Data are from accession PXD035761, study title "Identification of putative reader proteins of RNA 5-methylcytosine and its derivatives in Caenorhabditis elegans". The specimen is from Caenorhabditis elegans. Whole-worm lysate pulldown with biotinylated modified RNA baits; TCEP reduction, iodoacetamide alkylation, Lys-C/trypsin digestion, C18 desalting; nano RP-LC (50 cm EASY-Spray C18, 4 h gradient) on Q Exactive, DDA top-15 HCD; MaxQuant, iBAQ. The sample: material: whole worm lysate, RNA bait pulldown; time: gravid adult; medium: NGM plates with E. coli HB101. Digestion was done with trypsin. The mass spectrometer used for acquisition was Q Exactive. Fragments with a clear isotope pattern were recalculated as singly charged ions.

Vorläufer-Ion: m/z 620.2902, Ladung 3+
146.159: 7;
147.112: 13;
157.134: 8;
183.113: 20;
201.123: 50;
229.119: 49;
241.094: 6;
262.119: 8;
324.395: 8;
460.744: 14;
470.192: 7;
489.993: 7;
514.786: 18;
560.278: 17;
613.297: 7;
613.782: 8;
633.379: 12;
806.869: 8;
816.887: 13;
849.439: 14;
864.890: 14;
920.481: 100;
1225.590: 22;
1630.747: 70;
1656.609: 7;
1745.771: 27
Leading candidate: LDSGNFSW(+31.99)ASEQTTRK (40%)
Precursor neutral mass: 1857.849 Da
Fragment assignments:
146.159: 7 "?";
147.112: 13 "y1";
157.134: 8 "?";
183.113: 20 "?";
201.123: 50 "a2";
229.119: 49 "b2";
241.094: 6 "?";
262.119: 8 "internal NF";
324.395: 8 "?";
460.744: 14 "y8++";
470.192: 7 "b5-NH3";
489.993: 7 "?";
514.786: 18 "?";
560.278: 17 "?";
613.297: 7 "y10++";
613.782: 8 "?";
633.379: 12 "y5";
806.869: 8 "y14-H2O++";
816.887: 13 "?";
849.439: 14 "y7";
864.890: 14 "y15-NH3++";
920.481: 100 "y8";
1225.590: 22 "y10";
1630.747: 70 "y14";
1656.609: 7 "?";
1745.771: 27 "y15"